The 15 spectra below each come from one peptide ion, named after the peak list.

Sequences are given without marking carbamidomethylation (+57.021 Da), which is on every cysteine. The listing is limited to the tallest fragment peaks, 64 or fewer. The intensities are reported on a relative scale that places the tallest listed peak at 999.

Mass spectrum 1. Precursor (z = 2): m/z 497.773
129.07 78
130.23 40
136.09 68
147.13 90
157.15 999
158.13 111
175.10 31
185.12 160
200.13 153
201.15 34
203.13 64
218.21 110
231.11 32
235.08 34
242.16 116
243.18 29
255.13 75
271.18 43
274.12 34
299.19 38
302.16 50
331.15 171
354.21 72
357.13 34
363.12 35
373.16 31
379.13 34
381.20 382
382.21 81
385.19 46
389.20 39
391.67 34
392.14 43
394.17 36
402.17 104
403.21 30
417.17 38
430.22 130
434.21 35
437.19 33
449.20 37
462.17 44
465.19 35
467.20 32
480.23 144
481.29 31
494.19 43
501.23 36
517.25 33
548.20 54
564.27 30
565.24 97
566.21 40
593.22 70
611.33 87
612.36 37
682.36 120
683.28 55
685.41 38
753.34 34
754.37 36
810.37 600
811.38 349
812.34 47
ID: AIGAAMVYAK, high
Modifications: none
Formula: C45H75N11O12S
Calculated monoisotopic mass: 993.5317 Da
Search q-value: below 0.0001
Source protein: Uncharacterized protein (Tery_5011, Q10V01)
Residues the ladder does not order: A1-I2
What each peak is:
157.15  a(2)
810.37  y(8)
381.20  y(3)
811.38  y(8) 13C
185.12  b(2)
200.13  y(2)-H2O
480.23  y(4)
682.36  y(6)
242.16  b(3)
218.21  y(2)
147.13  y(1)
611.33  y(5)
382.21  y(3) 13C
129.07  y(1)-H2O
136.09  immonium Y
683.28  y(6) 13C
612.36  y(5) 13C
753.34  y(7)
481.29  y(4) 13C

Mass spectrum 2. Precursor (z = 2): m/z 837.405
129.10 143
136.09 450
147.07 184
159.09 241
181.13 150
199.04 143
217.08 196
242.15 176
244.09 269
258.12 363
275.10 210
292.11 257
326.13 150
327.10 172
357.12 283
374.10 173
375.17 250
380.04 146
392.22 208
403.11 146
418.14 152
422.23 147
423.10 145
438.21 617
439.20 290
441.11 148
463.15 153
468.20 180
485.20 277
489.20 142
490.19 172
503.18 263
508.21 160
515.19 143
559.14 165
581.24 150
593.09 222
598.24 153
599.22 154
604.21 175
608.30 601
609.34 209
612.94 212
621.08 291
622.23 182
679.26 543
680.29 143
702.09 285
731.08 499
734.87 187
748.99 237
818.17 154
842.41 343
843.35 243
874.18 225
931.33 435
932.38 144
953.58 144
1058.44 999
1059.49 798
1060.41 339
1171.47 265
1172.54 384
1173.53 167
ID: TGTDQISEYAGLYQK, high
Modifications: none
Formula: C73H112N18O27
Calculated monoisotopic mass: 1672.7944 Da
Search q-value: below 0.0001
Source protein: NAD(P)H-quinone oxidoreductase subunit 2 (ndhB, Q111U1)
Residues the ladder does not order: T1-G2, T3-D4, S7-E8, G11-L12
What each peak is:
1058.44  y(9)
1059.49  y(9) 13C
438.21  y(3)
608.30  y(5)
679.26  y(6)
136.09  immonium Y
258.12  y(2)-NH3
842.41  y(7)
357.12  b(4)-H2O
485.20  b(5)-H2O
1171.47  y(10)
503.18  b(5)
375.17  b(4)
159.09  b(2)
275.10  y(2)
609.34  y(5) 13C
147.07  y(1)
242.15  b(3)-H2O
599.22  b(6)-NH3
598.24  b(6)-H2O
129.10  y(1)-H2O
680.29  y(6) 13C

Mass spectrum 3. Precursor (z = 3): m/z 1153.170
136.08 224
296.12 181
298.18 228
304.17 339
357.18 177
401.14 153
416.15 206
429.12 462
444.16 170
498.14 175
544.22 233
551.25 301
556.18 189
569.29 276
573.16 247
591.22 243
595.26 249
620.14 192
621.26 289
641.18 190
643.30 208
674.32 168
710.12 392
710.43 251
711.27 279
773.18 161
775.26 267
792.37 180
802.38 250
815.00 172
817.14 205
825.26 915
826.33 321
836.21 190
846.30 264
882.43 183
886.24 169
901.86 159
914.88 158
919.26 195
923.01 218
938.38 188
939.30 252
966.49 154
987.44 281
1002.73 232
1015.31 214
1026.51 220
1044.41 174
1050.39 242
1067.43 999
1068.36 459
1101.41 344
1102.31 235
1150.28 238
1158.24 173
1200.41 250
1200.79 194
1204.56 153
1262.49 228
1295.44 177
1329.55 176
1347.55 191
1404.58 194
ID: GYGTDGSHVLNVFGTPSEDDDNIEIDYENER, fairly high
Modifications: none
Formula: C146H213N39O59
Calculated monoisotopic mass: 3456.4866 Da
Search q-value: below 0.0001
Source protein: Hemolysin-type calcium-binding region (Tery_0424, Q119E0)
Residues the ladder does not order: G1-H8, V9-L10, T15-P16, S17-I23, Y27-N29, E30-R31
What each peak is:
1067.43  y(8)
825.26  y(6)
1068.36  y(8) 13C
710.12  y(5)
1101.41  b(11)
304.17  y(2)
826.33  y(6) 13C
551.25  b(6) or b(11)²⁺
987.44  b(10)
775.26  b(8)
846.30  a(9)
802.38  b(16)²⁺
1200.41  b(12)
1050.39  y(8)-NH3
1102.31  b(11) 13C
136.08  immonium Y
1404.58  b(14)
620.14  b(7)-H2O
1347.55  b(13)
938.38  y(7)
1329.55  b(13)-H2O
674.32  b(13)²⁺
401.14  y(3)-NH3

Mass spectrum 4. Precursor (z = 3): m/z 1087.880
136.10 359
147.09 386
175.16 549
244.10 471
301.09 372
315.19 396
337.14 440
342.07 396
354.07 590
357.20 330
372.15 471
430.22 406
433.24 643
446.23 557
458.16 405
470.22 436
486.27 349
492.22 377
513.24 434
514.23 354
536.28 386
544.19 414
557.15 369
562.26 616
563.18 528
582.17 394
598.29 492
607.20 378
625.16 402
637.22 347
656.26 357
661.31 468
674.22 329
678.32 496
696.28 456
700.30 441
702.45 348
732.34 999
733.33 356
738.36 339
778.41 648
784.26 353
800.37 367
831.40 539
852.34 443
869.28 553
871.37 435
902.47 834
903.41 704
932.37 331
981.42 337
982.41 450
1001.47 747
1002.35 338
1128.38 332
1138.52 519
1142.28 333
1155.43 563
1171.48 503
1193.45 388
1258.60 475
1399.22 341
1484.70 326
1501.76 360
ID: ENQIDLSSFGAGANSVAVNESGIVAVAVEANTK, fairly high
Modifications: none
Formula: C138H225N39O52
Calculated monoisotopic mass: 3260.6161 Da
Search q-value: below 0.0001
Source protein: Hemolysin-type calcium-binding region (Tery_3467, Q10YW6)
Residues the ladder does not order: E1-N2, I4-S7, S8-V18, N19-E20, S21-I23, A30-T32
What each peak is:
732.34  y(7)
902.47  y(9)
1001.47  y(10)
433.24  y(4)
562.26  y(5)
354.07  b(3)-H2O
831.40  y(8)
1171.48  y(12) or b(24)-H2O²⁺
1258.60  y(13)
244.10  b(2)
372.15  b(3)
661.31  y(6)
147.09  y(1)
800.37  b(7)
1501.76  y(15)
733.33  y(7) 13C
1002.35  y(10) 13C

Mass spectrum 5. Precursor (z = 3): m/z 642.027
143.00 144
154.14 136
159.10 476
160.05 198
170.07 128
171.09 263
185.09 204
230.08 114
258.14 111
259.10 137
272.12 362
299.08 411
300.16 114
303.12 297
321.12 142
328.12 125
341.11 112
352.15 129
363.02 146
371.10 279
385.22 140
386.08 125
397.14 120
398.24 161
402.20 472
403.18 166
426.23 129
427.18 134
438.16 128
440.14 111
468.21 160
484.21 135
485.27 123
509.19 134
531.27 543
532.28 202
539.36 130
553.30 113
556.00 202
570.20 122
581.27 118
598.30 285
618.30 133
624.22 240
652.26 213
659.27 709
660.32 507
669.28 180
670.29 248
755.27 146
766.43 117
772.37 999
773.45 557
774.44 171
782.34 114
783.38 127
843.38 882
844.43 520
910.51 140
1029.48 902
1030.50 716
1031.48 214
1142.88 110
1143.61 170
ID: AAEVLNALIWAIQEVGAR, high
Modifications: none
Formula: C87H142N24O25
Calculated monoisotopic mass: 1923.0578 Da
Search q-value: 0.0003
Source protein: GUN4-like (Tery_3350, Q10Z72)
Residues the ladder does not order: G16-R18
What each peak is:
772.37  y(7)
1029.48  y(9)
843.38  y(8)
1030.50  y(9) 13C
659.27  y(6)
773.45  y(7) 13C
531.27  y(5)
844.43  y(8) 13C
159.10  immonium W
402.20  y(4)
272.12  b(3)
303.12  y(3)
598.30  b(6)
371.10  b(4)
652.26  b(7)-NH3
532.28  y(5) 13C
669.28  b(7)
403.18  y(4) 13C
143.00  b(2)
484.21  b(5)
581.27  b(6)-NH3
782.34  b(8)

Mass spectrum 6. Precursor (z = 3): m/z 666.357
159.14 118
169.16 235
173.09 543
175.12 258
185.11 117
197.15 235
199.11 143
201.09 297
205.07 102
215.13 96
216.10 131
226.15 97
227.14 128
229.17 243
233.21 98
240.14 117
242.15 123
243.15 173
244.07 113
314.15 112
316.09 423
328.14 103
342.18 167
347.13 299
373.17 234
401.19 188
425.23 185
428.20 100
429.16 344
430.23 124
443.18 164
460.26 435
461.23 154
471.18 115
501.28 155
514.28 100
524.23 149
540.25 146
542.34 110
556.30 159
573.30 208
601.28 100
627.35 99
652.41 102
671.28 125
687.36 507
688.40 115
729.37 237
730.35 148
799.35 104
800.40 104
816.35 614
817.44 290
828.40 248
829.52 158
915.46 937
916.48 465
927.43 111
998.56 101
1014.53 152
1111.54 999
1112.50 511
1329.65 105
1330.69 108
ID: TVDLIESQPVVENLIGDR, high
Modifications: none
Formula: C86H145N23O31
Calculated monoisotopic mass: 1996.0477 Da
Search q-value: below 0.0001
Source protein: Ribosome hibernation promoting factor (hpf, Q10ZL6)
Residues the ladder does not order: T1-V2, S7-Q8, G16-D17
What each peak is:
1111.54  y(10)
915.46  y(8)
816.35  y(7)
173.09  a(2)
1112.50  y(10) 13C
687.36  y(6)
916.48  y(8) 13C
460.26  y(4)
316.09  b(3)
429.16  b(4)
347.13  y(3)
201.09  b(2)
817.44  y(7) 13C
175.12  y(1)
573.30  y(5)
401.19  a(4)
443.18  y(4)-NH3
556.30  y(10)²⁺ or y(5)-NH3
461.23  y(4) 13C
1014.53  y(9)
524.23  b(5)-H2O
671.28  b(6)
430.23  b(4) 13C
688.40  y(6) 13C
542.34  b(5)
799.35  y(7)-NH3
514.28  a(5)

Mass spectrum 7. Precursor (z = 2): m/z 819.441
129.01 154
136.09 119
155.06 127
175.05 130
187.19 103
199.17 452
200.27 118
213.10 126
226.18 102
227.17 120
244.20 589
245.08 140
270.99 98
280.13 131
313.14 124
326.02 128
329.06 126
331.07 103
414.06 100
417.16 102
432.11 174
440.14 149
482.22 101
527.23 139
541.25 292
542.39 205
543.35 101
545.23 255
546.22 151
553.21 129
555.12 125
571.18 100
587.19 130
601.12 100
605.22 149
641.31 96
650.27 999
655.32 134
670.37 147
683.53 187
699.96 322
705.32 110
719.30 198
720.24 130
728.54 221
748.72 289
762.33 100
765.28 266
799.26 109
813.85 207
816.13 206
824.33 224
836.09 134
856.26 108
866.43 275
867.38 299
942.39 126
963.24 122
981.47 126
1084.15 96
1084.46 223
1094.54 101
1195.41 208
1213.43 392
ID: ITDSQINPDLPTVPK, fairly high
Modifications: none
Formula: C72H120N18O25
Calculated monoisotopic mass: 1636.8672 Da
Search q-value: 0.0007
Source protein: Circadian clock oscillator protein KaiA (Tery_3803, Q10Y26)
Residues the ladder does not order: I1-S4, I6-N7, P8-L10, P11-V13, P14-K15
What each peak is:
244.20  y(2)
541.25  y(5)
866.43  y(8)
545.23  b(5)
129.01  y(1)-H2O
527.23  b(5)-H2O
227.17  y(2)-NH3
187.19  a(2)
417.16  b(4)
226.18  y(2)-H2O
641.31  b(6)-NH3

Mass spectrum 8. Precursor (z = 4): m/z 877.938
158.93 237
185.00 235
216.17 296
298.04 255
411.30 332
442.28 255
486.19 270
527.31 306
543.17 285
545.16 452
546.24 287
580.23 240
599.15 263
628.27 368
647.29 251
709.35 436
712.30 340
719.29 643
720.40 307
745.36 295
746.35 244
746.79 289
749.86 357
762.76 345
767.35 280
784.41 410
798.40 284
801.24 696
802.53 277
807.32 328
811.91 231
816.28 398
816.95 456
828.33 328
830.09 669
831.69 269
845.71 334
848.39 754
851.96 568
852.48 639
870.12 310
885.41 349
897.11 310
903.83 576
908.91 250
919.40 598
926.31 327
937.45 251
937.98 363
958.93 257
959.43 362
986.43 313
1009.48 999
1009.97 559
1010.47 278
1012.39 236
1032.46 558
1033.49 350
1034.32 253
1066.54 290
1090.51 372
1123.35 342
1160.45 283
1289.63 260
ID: EAFNTTVQTNSANITTLAVDKEQLAESEEQVK, fairly high
Modifications: none
Formula: C148H242N40O58
Calculated monoisotopic mass: 3507.7217 Da
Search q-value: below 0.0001
Source protein: Multicopper oxidase, type 2 (Tery_5023, Q10UY9)
Residues the ladder does not order: E1-A12, A18-D20, S27-K32
What each peak is:
1009.48  y(18)²⁺
848.39  y(7)
719.29  y(6)
919.40  y(8)
903.83  b(17)²⁺
851.96  y(15)²⁺
1032.46  y(9)
709.35  y(12)²⁺
959.43  y(17)²⁺
1033.49  y(9) 13C
1123.35  y(20)²⁺
720.40  y(6) 13C
745.36  b(7)-H2O
1066.54  y(19)²⁺
1160.45  y(10)
486.19  y(4)-NH3
1289.63  y(11)
647.29  b(6)-NH3
908.91  y(16)²⁺

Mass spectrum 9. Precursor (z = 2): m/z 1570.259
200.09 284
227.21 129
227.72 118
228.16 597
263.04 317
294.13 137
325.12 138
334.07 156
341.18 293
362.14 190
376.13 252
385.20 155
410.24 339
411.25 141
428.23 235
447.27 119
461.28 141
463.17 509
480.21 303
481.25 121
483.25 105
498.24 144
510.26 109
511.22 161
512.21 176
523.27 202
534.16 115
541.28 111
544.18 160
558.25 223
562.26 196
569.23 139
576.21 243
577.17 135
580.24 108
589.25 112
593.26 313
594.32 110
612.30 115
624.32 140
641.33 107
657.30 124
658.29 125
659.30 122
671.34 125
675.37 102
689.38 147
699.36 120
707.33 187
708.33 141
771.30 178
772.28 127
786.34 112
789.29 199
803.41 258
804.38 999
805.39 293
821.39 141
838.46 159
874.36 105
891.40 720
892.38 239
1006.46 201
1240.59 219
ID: NILSLM(ox)DVPSTVLADNAESFDSPNLGEFK, fairly high
Modifications: oxidation on M6
Formula: C137H215N33O49S
Calculated monoisotopic mass: 3138.5067 Da
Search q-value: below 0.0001
Source protein: Nitrogenase molybdenum-iron protein beta chain (nifK, O84930)
Residues the ladder does not order: N1-I2, M6-D7, V8-E18, S19-F20, G26-E27, F28-K29
What each peak is:
804.38  y(7)
891.40  y(8)
228.16  b(2)
463.17  y(4)-NH3
410.24  b(4)-H2O
593.26  y(5)
480.21  y(4)
341.18  b(3)
805.39  y(7) 13C
200.09  a(2)
803.41  b(7)
892.38  y(8) 13C
428.23  b(4)
1240.59  y(11)
523.27  b(5)-H2O
1006.46  y(9)
707.33  y(6)
689.38  y(6)-H2O
294.13  y(2)
671.34  b(6)-NH3
481.25  y(4) 13C
786.34  b(7)-NH3 or y(7)-H2O
541.28  b(5)
594.32  y(5) 13C
874.36  y(8)-NH3 or a(8)

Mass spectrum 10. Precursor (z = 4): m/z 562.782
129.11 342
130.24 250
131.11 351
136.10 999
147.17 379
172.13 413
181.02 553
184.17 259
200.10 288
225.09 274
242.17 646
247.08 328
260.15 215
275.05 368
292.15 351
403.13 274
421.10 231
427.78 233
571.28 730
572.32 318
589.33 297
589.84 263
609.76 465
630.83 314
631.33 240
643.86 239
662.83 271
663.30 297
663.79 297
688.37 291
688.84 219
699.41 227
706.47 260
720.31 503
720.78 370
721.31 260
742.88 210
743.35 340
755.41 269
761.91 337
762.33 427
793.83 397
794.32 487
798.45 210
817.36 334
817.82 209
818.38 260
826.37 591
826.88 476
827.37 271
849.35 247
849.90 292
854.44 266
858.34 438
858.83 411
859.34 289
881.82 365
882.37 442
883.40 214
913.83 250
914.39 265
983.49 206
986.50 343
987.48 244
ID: IQYQEFDM(ox)GHEVRPEILK, high
Modifications: oxidation on M8
Formula: C100H154N26O31S
Calculated monoisotopic mass: 2247.0994 Da
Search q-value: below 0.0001
Source protein: Phospholipase/Carboxylesterase (Tery_2641, Q111I8)
Residues the ladder does not order: I1-Q2, Y3-Q4, G9-H10, R13-I16
What each peak is:
136.10  immonium Y
242.17  b(2)
720.31  y(12)²⁺
794.32  y(13)²⁺
858.34  y(14)²⁺
147.17  y(1)
129.11  y(1)-H2O
663.30  y(11)²⁺
663.79  b(16)³⁺ or y(16)-H2O³⁺
589.33  y(10)²⁺
225.09  b(2)-NH3
755.41  y(6)
854.44  y(7)
427.78  y(7)²⁺
688.84  b(11)-H2O²⁺
260.15  y(2)
983.49  y(8)

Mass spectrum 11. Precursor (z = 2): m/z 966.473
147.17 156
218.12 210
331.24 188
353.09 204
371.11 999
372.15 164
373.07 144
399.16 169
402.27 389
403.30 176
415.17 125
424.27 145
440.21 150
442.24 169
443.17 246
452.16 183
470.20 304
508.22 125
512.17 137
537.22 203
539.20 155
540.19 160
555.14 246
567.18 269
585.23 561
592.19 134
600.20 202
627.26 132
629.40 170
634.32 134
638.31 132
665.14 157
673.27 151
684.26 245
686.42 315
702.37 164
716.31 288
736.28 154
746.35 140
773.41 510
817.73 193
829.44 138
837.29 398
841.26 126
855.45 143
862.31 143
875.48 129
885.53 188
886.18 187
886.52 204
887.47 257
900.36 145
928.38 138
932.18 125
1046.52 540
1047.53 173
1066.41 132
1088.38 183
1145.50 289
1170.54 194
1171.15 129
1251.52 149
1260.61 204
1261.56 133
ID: SDPGTDVDVCLSGNIAIAK, high
Modifications: only the fixed ones
Formula: C80H134N22O31S
Calculated monoisotopic mass: 1930.9306 Da
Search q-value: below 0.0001
Source protein: 5'-nucleotidase (Tery_1774, Q114P0)
Residues the ladder does not order: S1-V7, N14-I15
What each peak is:
1046.52  y(10)
773.41  y(8)
402.27  y(4)
686.42  y(7)
1145.50  y(11)
555.14  b(6)-H2O
218.12  y(2)
886.52  y(9)
1260.61  y(12)
331.24  y(3)
1047.53  y(10) 13C
629.40  y(6)
147.17  y(1)
440.21  b(5)-H2O
1261.56  y(12) 13C

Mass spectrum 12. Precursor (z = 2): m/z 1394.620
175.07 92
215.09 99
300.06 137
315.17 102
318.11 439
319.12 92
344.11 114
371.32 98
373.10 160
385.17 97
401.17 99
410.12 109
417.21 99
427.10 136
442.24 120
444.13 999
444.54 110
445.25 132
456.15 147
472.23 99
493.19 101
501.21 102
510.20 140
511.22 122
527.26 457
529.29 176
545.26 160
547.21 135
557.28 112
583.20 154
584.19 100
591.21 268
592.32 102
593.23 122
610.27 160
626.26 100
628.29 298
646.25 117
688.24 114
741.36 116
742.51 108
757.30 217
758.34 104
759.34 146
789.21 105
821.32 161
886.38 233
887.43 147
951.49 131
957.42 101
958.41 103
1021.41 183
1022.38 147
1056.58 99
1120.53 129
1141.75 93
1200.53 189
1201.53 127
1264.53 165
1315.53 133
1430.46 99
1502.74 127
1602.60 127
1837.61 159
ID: TTDVTGAIESFTADDGSVAEMVM(ox)PGDR, fairly high
Modifications: oxidation on M23
Formula: C114H182N30O47S2
Calculated monoisotopic mass: 2787.2215 Da
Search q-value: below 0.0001
Source protein: Elongation factor Tu (tuf, Q118Z2)
Residues the ladder does not order: T1-D3, T5-A7, E9-D15, G16-S17, A19-E20, M21-V22, P24-R27
What each peak is:
444.13  y(4)
318.11  b(3)
628.29  b(7)-H2O
591.21  y(5)
1021.41  y(9)
1264.53  y(12)
821.32  y(7)
1022.38  y(9) 13C
759.34  b(8)
300.06  b(3)-H2O
427.10  y(4)-NH3
547.21  a(6)
1120.53  y(10)
646.25  b(7)
741.36  b(8)-H2O
557.28  b(6)-H2O
958.41  b(10)-NH3
501.21  b(5)-NH3
592.32  y(5) 13C
957.42  b(10)-H2O
417.21  b(4)
175.07  y(1) or a(2)

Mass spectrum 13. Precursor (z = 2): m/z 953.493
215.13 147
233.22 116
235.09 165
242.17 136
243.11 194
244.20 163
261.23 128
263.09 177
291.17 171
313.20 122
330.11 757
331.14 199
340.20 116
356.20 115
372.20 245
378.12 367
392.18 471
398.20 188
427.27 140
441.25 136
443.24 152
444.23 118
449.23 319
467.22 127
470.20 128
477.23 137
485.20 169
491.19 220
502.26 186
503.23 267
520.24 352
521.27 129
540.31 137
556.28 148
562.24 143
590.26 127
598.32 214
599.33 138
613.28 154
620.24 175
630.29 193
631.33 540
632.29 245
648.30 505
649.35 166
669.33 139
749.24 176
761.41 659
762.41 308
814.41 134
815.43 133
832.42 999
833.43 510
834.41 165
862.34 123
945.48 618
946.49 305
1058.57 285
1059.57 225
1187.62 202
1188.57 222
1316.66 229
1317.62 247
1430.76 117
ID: VDDFLEELLAIQQTGSK, high
Modifications: none
Formula: C84H136N20O30
Calculated monoisotopic mass: 1904.9731 Da
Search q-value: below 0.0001
Source protein: DNA recombination-mediator protein A (Tery_2745, Q110Z5)
Residues the ladder does not order: V1-D2, G15-K17
What each peak is:
832.42  y(8)
330.11  b(3)
761.41  y(7)
945.48  y(9)
833.43  y(8) 13C
648.30  y(6)
392.18  y(4)
520.24  y(5)
449.23  a(4)
762.41  y(7) 13C
946.49  y(9) 13C
1058.57  y(10)
503.23  y(5)-NH3
1316.66  y(12)
1059.57  y(10) 13C
1187.62  y(11)
630.29  y(6)-H2O
502.26  y(5)-H2O
291.17  y(3)
649.35  y(6) 13C
215.13  b(2)
562.24  a(5)
477.23  b(4)
814.41  y(8)-H2O
521.27  y(5) 13C
590.26  b(5)

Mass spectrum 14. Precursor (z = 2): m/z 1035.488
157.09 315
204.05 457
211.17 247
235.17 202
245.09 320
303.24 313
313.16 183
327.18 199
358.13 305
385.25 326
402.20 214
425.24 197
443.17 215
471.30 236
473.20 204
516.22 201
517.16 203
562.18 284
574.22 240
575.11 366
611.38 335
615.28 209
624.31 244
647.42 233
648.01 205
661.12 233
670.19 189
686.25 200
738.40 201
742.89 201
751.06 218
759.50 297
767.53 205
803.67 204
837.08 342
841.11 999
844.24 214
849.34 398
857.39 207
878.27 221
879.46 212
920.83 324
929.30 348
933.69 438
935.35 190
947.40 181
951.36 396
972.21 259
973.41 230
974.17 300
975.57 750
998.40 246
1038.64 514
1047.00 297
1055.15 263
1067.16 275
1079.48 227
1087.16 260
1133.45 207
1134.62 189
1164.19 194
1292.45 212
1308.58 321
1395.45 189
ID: LPM(ox)IGFSSSEECWQVVGK, high
Modifications: oxidation on M3
Formula: C91H140N22O29S2
Calculated monoisotopic mass: 2068.9598 Da
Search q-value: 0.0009
Source protein: DUF2996 domain-containing protein (Tery_1808, Q114K9)
Residues the ladder does not order: L1-P2, G5-F6, S9-Q14, G17-K18
What each peak is:
204.05  y(2)
849.34  b(8)
611.38  y(10)²⁺
385.25  y(4)-NH3
1308.58  y(11)
303.24  y(3)
358.13  b(3)
211.17  b(2)
471.30  b(4)
647.42  a(6)
443.17  a(4)
402.20  y(4)
857.39  y(15)²⁺
1395.45  y(12)

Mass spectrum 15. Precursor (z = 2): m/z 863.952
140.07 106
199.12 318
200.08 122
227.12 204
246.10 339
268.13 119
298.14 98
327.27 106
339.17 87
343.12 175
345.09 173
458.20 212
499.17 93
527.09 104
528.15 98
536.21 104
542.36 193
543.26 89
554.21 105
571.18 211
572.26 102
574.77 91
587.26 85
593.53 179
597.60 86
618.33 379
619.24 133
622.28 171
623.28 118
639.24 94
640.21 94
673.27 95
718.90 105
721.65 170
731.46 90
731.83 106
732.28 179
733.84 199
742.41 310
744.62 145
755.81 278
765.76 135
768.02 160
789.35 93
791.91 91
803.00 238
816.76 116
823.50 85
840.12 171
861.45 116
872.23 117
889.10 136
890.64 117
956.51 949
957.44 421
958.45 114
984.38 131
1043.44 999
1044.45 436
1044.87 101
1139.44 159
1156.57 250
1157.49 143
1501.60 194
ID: IIDNDISPQISIGDAR, fairly high
Modifications: none
Formula: C73H123N21O27
Calculated monoisotopic mass: 1725.8897 Da
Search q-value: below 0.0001
Source protein: Na-Ca exchanger/integrin-beta4 (Tery_1772, Q114P2)
Residues the ladder does not order: D3-D5, P8-Q9, S11-D14, A15-R16
What each peak is:
1043.44  y(10)
956.51  y(9)
1044.45  y(10) 13C
957.44  y(9) 13C
618.33  y(6)
246.10  y(2)
199.12  a(2)
1156.57  y(11)
571.18  b(5)
227.12  b(2)
343.12  y(3)-H2O
1157.49  y(11) 13C
619.24  y(6) 13C
554.21  b(5)-NH3
572.26  b(5) 13C
731.46  y(7)

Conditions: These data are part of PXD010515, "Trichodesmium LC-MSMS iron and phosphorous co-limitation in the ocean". Species: Trichodesmium erythraeum IMS101. Conditions of this sample: strain: IMS101. For digestion, trypsin was used. Mass spectrometer: Orbitrap Fusion. Fragment masses are of low resolution, good to about 0.5 m/z.